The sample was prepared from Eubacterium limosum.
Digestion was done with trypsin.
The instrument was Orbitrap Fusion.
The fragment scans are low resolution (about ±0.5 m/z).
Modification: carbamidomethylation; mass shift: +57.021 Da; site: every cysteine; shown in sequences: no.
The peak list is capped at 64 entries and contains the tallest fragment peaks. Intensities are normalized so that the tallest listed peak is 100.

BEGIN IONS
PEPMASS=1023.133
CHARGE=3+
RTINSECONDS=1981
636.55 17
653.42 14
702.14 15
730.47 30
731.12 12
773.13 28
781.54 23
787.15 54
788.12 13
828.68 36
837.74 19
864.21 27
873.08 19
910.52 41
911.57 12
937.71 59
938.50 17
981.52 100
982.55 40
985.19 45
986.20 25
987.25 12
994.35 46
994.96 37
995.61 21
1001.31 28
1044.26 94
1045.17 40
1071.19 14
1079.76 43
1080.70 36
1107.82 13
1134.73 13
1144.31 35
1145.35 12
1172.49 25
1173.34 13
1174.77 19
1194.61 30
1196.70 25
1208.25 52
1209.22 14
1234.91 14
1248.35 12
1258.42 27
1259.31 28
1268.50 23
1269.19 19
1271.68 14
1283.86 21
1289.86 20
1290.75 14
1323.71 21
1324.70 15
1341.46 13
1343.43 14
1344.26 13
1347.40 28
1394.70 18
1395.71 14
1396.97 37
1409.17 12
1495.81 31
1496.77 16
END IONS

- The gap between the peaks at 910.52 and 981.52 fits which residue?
  The step is 71.00; alanine (A) has residue mass 71.04 and matches it.

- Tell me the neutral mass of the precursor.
  A neutral mass of 3066.377 Da follows from (m/z − 1.00728) × 3.

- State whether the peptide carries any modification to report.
  Nope.

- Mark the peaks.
  y5 at 653.42, y6 at 781.54, y7 at 910.52, y8 at 981.52, y10 at 1194.61, y11 at 1323.71, y12 at 1394.70, y13 at 1495.81, y20²⁺ at 1174.77, y21²⁺ at 1248.35, y22²⁺ at 1283.86, y23²⁺ at 1341.46, y26³⁺ at 985.19, b11 at 1271.68, b11²⁺ at 636.55, b12²⁺ at 702.14, b13²⁺ at 730.47, b14²⁺ at 787.15, b15²⁺ at 837.74, b16²⁺ at 873.08, b17²⁺ at 937.71, b18²⁺ at 994.35, b19²⁺ at 1044.26, b20²⁺ at 1079.76, b21²⁺ at 1144.31, b22²⁺ at 1208.25, b23²⁺ at 1289.86, b24²⁺ at 1347.40, b25²⁺ at 1396.97, b15-H2O²⁺ at 828.68, y7+i at 911.57, y8+i at 982.55, y11+i at 1324.70, y12+i at 1395.71, y13+i at 1496.77

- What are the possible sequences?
  DGLTDAFNHYHMGITAENVAEQYDVTR
How sure: confident, 99%

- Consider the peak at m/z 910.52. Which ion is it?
  At m/z 910.52 the ion is y7, which denotes the last 7 residues (EQYDVTR), charge 1+.

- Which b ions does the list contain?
  b11, b12, b13, b14, b15, b16, b17, b18, b19, b20, b21, b22, b23, b24 and b25.